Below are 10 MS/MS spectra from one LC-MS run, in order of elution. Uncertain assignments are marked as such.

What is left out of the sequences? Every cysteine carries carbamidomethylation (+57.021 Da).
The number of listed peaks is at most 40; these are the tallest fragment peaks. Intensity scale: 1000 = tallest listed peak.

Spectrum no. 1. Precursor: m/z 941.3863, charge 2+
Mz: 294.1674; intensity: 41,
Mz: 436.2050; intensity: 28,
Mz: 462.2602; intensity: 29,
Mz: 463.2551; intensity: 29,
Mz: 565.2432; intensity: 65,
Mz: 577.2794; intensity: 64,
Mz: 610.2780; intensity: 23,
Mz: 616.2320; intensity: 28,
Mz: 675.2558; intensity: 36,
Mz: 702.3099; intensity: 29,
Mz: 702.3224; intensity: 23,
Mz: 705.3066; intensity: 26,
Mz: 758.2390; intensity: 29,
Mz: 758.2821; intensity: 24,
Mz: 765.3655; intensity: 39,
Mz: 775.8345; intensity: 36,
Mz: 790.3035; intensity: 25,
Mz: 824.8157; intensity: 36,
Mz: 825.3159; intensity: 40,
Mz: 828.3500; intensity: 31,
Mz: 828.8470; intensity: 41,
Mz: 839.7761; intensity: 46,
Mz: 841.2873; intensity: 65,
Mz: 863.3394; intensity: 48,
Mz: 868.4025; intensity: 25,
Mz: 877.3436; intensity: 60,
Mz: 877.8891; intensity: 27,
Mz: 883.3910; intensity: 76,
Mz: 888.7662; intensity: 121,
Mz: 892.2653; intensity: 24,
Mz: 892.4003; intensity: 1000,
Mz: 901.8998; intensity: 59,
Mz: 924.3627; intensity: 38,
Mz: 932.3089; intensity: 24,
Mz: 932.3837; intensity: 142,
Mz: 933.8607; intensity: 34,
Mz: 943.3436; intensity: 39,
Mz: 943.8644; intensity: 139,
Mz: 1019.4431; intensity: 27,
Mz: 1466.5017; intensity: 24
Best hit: RHS[Phospho]VDTSPGYHESDSK
Confidence: 98%
Error: -5.8 ppm; Bonds covered: 7 of 15; Species: Homo sapiens; Measured neutral mass: 1880.758 Da
Assignments: [(892.4003, "p-H3PO4++"), (932.3837, "p-H2O++"), (565.2432, "y(5)"), (577.2794, "b(5)-H3PO4"), (863.3394, "b(7)"), (294.1674, "b(2)"), (825.3159, "b(14)++ isotope"), (765.3655, "b(7)-H3PO4"), (775.8345, "b(14)-H3PO4++"), (675.2558, "b(5)"), (824.8157, "b(14)++"), (702.3099, "y(6)"), (462.2602, "b(4)-H3PO4"), (436.2050, "y(4)"), (1019.4431, "y(9)"), (610.2780, "b(11)-H3PO4++")]

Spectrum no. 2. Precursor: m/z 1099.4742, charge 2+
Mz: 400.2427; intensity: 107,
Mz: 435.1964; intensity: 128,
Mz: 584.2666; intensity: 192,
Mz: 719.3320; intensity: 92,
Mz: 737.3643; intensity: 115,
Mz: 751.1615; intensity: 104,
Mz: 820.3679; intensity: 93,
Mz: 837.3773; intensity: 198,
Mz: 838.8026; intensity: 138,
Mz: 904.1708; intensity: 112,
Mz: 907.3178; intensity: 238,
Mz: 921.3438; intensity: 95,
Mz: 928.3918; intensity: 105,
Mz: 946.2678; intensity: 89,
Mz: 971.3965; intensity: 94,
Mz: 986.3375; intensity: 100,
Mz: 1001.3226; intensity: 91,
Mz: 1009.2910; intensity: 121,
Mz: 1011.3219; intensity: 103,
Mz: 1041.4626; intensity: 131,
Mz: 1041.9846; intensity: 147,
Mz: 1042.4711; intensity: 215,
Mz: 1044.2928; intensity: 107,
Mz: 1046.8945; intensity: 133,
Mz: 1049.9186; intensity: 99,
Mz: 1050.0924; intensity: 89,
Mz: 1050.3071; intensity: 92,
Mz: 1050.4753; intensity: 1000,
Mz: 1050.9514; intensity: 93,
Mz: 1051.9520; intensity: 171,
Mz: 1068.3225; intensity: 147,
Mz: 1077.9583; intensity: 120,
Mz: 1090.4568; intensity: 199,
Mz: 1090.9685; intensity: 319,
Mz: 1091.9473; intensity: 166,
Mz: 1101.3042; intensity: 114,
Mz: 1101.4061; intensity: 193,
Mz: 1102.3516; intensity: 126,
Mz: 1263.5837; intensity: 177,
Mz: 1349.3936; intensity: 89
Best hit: KSEAGHASS[Phospho]PDSEVTSLCQK
Confidence: 50%
Could also be: KSEAGHAS[Phospho]SPDSEVTSLCQK, probability 5%
Too few site-determining ions to place the modification firmly.
Measured neutral mass: 2196.934 Da
Assignments, taking the likeliest candidate: [(1050.4753, "p-H3PO4++"), (1090.9685, "p-NH3++"), (1090.4568, "p-H2O++"), (837.3773, "b(9)-H3PO4"), (1263.5837, "y(11)"), (435.1964, "y(3)"), (719.3320, "y(6)-NH3")]

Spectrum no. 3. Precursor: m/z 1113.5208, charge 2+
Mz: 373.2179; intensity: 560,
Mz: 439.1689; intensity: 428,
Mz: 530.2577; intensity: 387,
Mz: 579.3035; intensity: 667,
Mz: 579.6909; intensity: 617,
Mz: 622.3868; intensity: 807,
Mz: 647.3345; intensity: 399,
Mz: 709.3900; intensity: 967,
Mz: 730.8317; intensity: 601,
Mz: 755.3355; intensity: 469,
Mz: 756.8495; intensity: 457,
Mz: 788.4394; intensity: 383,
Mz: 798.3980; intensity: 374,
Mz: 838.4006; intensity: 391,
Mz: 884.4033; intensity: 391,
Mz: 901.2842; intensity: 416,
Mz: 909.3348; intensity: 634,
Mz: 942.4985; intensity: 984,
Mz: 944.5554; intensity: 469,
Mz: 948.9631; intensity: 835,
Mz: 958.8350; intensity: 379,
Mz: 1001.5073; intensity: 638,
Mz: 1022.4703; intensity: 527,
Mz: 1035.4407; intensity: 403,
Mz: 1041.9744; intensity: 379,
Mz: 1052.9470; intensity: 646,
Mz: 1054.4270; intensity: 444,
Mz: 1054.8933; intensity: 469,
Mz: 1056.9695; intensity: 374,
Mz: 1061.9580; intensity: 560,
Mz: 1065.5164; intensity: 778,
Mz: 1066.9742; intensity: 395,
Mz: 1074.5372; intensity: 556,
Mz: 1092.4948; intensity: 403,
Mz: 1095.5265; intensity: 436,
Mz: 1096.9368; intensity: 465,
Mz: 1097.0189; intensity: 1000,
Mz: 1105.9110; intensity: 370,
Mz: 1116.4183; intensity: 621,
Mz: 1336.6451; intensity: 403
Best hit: S[Phospho]KSPASTSSVNGTPGSQLSTPR
Confidence: 15%
Could also be: SKS[Phospho]PASTSSVNGTPGSQLSTPR, probability 15%; SKSPASTSS[Phospho]VNGTPGSQLSTPR, probability 10%; SKSPASTSSVNGT[Phospho]PGSQLSTPR, probability 10%
Too few site-determining ions to place the modification firmly.
Measured neutral mass: 2225.027 Da
Assignments, taking the likeliest candidate: [(942.4985, "y(9)"), (373.2179, "y(3)"), (838.4006, "y(17)++"), (788.4394, "y(7)")]

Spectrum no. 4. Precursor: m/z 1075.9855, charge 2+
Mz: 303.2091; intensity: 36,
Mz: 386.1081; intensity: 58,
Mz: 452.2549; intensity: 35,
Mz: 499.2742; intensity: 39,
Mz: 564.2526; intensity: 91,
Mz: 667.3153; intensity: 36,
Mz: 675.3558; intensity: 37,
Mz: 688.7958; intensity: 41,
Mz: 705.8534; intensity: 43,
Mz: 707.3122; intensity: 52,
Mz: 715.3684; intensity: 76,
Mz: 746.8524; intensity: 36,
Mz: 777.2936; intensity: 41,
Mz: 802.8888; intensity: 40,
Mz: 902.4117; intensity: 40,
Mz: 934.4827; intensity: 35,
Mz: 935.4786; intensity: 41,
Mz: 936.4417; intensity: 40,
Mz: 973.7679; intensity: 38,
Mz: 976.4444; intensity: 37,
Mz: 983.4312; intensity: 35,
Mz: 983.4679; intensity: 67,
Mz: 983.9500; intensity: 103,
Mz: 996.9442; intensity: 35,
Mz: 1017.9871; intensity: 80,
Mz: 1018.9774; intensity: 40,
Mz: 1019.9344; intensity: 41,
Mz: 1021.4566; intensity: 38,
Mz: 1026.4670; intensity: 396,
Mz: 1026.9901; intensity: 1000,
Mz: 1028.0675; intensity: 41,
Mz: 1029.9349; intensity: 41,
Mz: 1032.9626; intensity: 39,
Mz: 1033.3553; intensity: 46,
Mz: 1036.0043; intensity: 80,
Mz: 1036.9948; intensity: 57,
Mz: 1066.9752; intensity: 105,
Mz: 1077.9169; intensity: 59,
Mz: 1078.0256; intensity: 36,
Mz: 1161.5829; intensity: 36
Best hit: SPTEPMPPRGS[Phospho]LTGVQTCR
Confidence: 60%
Could also be: S[Phospho]PTEPMPPRGSLTGVQTCR, probability 15%; SPT[Phospho]EPMPPRGSLTGVQTCR, probability 5%
Too few site-determining ions to place the modification firmly.
Species: Homo sapiens; Measured neutral mass: 2149.956 Da
Assignments, taking the likeliest candidate: [(1026.9901, "p-H3PO4++"), (1066.9752, "p-H2O++"), (983.9500, "y(17)++"), (564.2526, "y(4)"), (983.4679, "y(18)-H3PO4++"), (707.3122, "b(13)-H2O++"), (705.8534, "y(13)-H3PO4++"), (935.4786, "y(8) isotope"), (976.4444, "b(9)-NH3"), (934.4827, "y(8)")]

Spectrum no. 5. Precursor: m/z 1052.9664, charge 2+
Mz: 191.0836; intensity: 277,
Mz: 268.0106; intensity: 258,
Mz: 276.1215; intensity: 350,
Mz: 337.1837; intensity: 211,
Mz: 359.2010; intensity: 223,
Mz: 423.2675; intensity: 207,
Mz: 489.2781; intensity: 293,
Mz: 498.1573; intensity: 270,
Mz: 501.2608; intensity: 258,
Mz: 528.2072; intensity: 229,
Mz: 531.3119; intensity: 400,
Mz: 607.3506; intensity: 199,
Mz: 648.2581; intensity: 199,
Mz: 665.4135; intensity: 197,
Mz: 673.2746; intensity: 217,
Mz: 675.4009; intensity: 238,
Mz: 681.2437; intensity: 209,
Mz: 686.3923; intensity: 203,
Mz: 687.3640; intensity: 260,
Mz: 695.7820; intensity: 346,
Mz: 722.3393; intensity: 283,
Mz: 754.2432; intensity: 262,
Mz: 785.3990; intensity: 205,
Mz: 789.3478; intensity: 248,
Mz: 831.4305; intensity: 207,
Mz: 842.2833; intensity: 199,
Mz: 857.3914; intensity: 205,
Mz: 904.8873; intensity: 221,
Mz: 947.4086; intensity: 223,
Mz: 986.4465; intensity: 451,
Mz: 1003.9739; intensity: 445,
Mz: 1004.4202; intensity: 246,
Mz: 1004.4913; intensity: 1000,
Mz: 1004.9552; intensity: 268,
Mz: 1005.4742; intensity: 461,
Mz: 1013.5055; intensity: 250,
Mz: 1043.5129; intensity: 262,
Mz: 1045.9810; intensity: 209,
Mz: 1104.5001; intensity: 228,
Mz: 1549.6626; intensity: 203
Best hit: KGSMIS[Phospho]VMSSEGNADTPVSK
Confidence: 25%
Could also be: KGSMISVMS[Phospho]SEGNADTPVSK, probability 15%; KGS[Phospho]MISVMSSEGNADTPVSK, probability 15%; KGSMISVMSS[Phospho]EGNADTPVSK, probability 5%
Too few site-determining ions to place the modification firmly.
Measured neutral mass: 2103.918 Da
Assignments, taking the likeliest candidate: [(1003.9739, "p-H3PO4++"), (531.3119, "y(5)"), (789.3478, "b(16)-H3PO4++"), (1104.5001, "y(11)"), (831.4305, "y(8)")]

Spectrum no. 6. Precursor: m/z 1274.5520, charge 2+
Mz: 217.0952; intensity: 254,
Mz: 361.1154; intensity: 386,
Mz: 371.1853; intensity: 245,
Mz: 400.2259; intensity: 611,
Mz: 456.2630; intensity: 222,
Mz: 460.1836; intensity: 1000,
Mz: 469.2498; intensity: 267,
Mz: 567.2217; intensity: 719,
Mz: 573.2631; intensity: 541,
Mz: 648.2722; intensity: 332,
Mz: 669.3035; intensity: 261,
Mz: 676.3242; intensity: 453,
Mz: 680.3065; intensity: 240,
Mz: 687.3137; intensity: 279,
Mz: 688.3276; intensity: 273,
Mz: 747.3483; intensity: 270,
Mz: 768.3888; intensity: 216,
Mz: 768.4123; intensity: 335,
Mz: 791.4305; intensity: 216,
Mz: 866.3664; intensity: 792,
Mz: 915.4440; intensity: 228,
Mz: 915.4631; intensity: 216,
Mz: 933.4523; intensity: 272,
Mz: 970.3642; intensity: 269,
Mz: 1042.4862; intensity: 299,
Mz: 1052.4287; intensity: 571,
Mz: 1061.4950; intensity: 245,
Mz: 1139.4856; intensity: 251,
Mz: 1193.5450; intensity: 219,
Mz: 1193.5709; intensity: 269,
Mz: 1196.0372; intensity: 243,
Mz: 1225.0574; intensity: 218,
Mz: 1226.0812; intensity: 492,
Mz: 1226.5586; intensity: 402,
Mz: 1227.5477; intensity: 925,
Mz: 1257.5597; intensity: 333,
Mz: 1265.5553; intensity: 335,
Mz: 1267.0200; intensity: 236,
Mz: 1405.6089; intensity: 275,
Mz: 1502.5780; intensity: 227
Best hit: ATLSSTSGLDLM[Oxidation]SESGEGEIS[Phospho]PQR
Confidence: 90%
Error: -6.0 ppm; Bonds covered: 9 of 23; Species: Homo sapiens; Measured neutral mass: 2547.089 Da
Assignments: [(866.3664, "y(7)"), (567.2217, "y(4)"), (400.2259, "y(3)"), (1052.4287, "y(9)"), (1265.5553, "p-H2O++"), (1257.5597, "y(12)-H3PO4"), (687.3137, "b(8)-H2O"), (933.4523, "b(10)"), (1193.5709, "b(12)"), (469.2498, "y(4)-H3PO4"), (1139.4856, "y(10)"), (680.3065, "y(5)"), (915.4440, "b(10)-H2O"), (1502.5780, "y(13)"), (768.3888, "y(7)-H3PO4")]

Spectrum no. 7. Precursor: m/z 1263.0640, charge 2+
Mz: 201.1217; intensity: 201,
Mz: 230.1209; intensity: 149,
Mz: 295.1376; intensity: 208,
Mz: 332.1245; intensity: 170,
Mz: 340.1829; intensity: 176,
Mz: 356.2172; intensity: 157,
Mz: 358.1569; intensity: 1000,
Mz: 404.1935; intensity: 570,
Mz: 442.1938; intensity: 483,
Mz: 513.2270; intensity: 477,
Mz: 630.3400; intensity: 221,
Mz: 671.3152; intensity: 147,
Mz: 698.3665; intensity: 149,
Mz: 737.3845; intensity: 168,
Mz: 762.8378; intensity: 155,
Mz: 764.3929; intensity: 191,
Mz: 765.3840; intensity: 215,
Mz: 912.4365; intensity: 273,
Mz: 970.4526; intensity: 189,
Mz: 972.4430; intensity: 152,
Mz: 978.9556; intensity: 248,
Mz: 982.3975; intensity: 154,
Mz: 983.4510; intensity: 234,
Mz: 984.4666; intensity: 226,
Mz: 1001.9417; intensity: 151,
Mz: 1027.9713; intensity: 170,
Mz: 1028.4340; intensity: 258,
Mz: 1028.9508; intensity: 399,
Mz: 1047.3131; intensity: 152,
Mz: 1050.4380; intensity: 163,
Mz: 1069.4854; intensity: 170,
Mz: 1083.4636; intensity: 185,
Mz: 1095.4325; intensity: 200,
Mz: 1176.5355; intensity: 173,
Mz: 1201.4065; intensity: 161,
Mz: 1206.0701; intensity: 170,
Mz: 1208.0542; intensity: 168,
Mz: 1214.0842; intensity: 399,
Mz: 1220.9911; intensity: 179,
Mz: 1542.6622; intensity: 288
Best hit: DLELPSQEAPSFQGTES[Phospho]PKPCK
Confidence: 90%
Error: -2.3 ppm; Bonds covered: 5 of 21; Species: Homo sapiens; Measured neutral mass: 2524.113 Da
Assignments: [(358.1569, "b(3)"), (404.1935, "y(3)"), (442.1938, "internal-PSQE"), (513.2270, "internal-PSQEA"), (1214.0842, "p-H3PO4++"), (1542.6622, "y(13)"), (912.4365, "b(8)"), (978.9556, "y(18)-H3PO4++"), (983.4510, "b(9)"), (765.3840, "b(7)-H2O"), (201.1217, "a(2)"), (1083.4636, "y(9)"), (340.1829, "internal-ELP"), (356.2172, "internal-LEL"), (762.8378, "y(13)-H2O++"), (698.3665, "y(6)-H3PO4")]

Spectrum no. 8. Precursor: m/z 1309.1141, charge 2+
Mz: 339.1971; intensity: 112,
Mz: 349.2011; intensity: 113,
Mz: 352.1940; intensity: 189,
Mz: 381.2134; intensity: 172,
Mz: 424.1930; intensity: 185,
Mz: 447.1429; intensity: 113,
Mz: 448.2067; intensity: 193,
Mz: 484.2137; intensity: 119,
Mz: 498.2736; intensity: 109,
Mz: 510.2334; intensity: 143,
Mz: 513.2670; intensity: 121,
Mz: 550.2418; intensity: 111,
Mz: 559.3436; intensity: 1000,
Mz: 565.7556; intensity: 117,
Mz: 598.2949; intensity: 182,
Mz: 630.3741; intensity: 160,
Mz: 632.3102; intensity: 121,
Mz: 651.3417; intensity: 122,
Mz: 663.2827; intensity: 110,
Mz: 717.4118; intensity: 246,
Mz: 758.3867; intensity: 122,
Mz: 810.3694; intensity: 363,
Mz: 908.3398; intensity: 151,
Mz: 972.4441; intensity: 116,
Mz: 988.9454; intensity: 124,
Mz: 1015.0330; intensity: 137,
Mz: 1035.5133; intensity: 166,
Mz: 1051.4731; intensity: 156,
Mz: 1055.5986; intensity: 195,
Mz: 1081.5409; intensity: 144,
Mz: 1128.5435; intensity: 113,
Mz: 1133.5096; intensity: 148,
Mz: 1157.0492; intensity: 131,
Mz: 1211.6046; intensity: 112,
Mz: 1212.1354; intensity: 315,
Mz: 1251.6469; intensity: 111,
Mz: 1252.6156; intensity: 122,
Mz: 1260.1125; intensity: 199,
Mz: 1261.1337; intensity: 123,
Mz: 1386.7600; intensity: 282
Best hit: TGQAGS[Phospho]LSGS[Phospho]PKPFSPQLSAPITTK
Confidence: 40%
Could also be: TGQAGSLS[Phospho]GS[Phospho]PKPFSPQLSAPITTK, probability 25%; T[Phospho]GQAGSLSGS[Phospho]PKPFSPQLSAPITTK, probability 15%
Too few site-determining ions to place the modification firmly.
Measured neutral mass: 2616.214 Da
Assignments, taking the likeliest candidate: [(559.3436, "y(5)"), (1386.7600, "y(13)"), (717.4118, "y(7)"), (1055.5986, "y(10)"), (630.3741, "y(6)"), (908.3398, "b(10)-H3PO4"), (1081.5409, "y(21)-H3PO4++"), (1157.0492, "y(22)-H2O++"), (484.2137, "b(6)-H3PO4")]

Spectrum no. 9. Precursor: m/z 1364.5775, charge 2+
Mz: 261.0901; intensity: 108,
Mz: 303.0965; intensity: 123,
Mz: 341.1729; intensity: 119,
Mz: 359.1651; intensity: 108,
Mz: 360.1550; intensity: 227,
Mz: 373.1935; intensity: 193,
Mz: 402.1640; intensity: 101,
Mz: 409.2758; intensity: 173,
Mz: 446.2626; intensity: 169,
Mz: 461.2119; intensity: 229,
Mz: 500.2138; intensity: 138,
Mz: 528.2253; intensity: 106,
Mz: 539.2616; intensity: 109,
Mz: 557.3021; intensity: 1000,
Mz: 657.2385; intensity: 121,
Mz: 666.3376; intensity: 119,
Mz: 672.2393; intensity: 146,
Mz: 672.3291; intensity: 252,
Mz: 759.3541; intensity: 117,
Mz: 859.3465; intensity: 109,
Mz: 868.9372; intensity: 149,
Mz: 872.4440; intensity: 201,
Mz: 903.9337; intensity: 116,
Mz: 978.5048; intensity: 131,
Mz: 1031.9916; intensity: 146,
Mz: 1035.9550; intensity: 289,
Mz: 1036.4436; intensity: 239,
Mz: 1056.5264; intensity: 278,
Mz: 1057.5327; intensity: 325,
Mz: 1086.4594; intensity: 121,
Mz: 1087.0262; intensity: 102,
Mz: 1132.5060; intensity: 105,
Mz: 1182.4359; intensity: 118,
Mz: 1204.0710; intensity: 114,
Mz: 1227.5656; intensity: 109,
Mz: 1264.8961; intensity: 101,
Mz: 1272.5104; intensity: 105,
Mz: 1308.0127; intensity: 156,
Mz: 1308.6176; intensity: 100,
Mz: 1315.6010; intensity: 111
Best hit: MEVLSPAS[Phospho]PGGLS[Phospho]DGNPSLSDPSTPR
Confidence: 60%
Could also be: MEVLS[Phospho]PASPGGLS[Phospho]DGNPSLSDPSTPR, probability 10%; MEVLS[Phospho]PAS[Phospho]PGGLSDGNPSLSDPSTPR, probability 10%
Too few site-determining ions to place the modification firmly.
Species: Homo sapiens; Measured neutral mass: 2727.140 Da
Assignments, taking the likeliest candidate: [(557.3021, "y(5)"), (1057.5327, "y(10) isotope"), (1035.9550, "y(21)-H3PO4++"), (1056.5264, "y(10)"), (672.3291, "y(6)"), (360.1550, "b(3)"), (872.4440, "y(8)"), (759.3541, "y(7)"), (1315.6010, "p-H3PO4++"), (261.0901, "b(2)")]

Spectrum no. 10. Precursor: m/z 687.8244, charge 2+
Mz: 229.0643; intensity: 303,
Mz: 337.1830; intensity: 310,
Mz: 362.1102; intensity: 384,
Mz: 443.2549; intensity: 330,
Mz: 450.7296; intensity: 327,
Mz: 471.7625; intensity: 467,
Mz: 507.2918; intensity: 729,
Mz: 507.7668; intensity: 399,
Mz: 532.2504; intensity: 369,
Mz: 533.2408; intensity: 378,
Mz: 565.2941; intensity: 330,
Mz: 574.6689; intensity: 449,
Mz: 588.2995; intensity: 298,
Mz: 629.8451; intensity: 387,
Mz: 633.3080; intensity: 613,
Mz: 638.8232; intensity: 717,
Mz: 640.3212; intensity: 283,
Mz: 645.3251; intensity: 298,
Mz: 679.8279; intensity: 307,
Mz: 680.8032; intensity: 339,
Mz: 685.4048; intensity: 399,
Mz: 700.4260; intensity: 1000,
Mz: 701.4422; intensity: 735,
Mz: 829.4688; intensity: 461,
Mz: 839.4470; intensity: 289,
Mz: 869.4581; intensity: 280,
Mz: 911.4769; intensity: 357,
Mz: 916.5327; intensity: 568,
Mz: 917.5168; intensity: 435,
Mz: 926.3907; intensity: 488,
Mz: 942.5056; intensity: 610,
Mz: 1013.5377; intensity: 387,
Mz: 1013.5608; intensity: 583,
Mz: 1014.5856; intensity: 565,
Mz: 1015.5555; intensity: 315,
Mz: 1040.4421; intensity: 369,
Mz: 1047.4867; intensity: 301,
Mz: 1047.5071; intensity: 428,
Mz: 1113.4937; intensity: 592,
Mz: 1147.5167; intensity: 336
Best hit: DMDPSELVEALR
Confidence: 90%
Error: -11.2 ppm; Bonds covered: 3 of 11; Species: Homo sapiens; Measured neutral mass: 1373.634 Da
Assignments: [(700.4260, "y(6)"), (507.2918, "y(9)++"), (1013.5608, "y(9)"), (829.4688, "y(7)"), (229.0643, "b(2)-H2O")]

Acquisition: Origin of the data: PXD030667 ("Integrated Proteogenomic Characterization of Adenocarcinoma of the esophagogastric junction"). The sample analysed here came from Homo sapiens. Proteogenomic study of adenocarcinoma of the esophagogastric junction (AEG), profiling the proteome and phosphoproteome of tumor tissues and paired normal adjacent tissues from 103 untreated patients. Tumor versus normal differences and proteomic subtypes of tumors were examined. Protein digestion was performed with trypsin. Data acquired on autoflex.